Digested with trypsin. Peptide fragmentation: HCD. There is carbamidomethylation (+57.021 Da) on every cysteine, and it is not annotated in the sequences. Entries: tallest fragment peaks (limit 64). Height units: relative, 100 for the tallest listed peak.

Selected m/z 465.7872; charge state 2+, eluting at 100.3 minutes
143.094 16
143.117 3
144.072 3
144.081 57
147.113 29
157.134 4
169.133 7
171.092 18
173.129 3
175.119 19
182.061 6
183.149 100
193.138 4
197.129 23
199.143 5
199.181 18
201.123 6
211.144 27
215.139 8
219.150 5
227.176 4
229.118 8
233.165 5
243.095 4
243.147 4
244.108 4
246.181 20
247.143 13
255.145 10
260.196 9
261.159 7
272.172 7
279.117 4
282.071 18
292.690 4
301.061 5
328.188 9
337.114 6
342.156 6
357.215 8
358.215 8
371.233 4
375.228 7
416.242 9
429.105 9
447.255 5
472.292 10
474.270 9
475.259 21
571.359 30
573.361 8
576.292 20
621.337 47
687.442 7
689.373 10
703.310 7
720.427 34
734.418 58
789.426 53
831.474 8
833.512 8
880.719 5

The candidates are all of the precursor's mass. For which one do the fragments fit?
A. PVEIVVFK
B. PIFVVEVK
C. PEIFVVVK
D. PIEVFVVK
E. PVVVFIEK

Candidate B.

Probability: 98%
What each peak is: 183.149 = a2; 720.427 = y6; 147.113 = y1; 211.144 = b2; 246.181 = y2; 328.188 = VVE internal; 358.215 = b3; 833.512 = y7; 573.361 = y5; 357.215 = y3-H2O; 375.228 = y3